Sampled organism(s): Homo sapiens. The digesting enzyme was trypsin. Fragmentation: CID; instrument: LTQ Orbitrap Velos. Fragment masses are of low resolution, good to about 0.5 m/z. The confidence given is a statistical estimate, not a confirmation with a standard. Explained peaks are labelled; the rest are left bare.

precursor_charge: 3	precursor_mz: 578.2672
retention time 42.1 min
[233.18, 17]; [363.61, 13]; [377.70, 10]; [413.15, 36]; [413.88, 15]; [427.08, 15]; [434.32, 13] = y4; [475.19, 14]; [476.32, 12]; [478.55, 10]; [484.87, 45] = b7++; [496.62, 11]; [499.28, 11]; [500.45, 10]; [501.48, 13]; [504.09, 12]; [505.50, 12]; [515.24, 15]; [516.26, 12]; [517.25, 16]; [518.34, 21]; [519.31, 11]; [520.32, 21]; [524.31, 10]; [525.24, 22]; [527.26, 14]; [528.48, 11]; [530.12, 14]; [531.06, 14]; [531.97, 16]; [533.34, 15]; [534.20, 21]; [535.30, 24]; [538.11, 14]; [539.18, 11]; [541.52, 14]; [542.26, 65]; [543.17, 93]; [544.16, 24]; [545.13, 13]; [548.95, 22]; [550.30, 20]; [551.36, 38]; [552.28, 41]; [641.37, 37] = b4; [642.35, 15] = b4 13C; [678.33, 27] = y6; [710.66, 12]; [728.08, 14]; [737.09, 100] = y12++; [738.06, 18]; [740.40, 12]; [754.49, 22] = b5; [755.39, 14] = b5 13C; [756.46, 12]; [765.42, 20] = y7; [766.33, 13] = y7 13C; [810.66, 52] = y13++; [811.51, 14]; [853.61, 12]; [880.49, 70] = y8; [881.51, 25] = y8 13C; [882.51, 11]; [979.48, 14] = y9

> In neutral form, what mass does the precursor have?
1731.780 Da [(m/z − 1.00728) × 3].

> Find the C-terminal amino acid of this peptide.
Lysine (K).

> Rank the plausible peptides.
LFY(ph)HIVDSDEVSTK
Probability: 0.99

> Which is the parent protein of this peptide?
Structural maintenance of chromosomes protein 3 (SMC3, Q9UQE7), residues 558 to 571.

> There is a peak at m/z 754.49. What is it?
m/z 754.49 is identified as b5, representing the first 5 residues (LFYHI), charge 1+.